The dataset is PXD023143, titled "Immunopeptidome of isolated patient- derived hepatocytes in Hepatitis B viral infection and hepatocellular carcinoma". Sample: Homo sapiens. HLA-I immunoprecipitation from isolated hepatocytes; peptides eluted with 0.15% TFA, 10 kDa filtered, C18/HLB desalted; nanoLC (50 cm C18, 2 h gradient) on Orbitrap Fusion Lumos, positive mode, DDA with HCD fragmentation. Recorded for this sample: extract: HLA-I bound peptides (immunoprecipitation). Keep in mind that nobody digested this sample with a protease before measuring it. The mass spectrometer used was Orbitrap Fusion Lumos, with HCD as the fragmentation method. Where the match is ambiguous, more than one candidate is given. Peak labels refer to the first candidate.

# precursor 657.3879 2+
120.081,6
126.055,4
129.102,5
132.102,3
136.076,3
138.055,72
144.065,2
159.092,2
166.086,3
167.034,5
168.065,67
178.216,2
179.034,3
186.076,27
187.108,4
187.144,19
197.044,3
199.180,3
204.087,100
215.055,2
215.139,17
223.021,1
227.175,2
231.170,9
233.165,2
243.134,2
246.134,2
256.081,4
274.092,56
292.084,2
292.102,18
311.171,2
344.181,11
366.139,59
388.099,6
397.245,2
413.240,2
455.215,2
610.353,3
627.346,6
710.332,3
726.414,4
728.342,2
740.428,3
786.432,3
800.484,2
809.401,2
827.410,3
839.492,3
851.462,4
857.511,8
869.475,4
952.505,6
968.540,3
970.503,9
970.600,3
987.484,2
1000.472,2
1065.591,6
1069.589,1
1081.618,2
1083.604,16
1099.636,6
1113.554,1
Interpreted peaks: 132.102 = y1 +L | 231.170 = y2 +V | 800.484 = y8 | 857.511 = y9 +G | 970.600 = y10 +L | 1099.636 = y11 +E | 215.139 = b2 +TL | 344.181 = b3 +E | 786.432 = b8 | 1083.604 = b11 +PSI | 839.492 = y9-H2O | 1081.618 = y11-H2O | 952.505 = b10-H2O | 1065.591 = b11-H2O | 187.144 = a2
ID: TLELGGKSPSIVL
P(correct): 0.99
Formula: C59H104N14O19; Calculated monoisotopic mass: 1312.7602 Da; Cleavages seen: 7 of 12; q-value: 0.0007; Species: Homo sapiens; Observed mass: 1312.761 Da; Order not shown by the fragments: T1-L2, G6-S8, P9-I11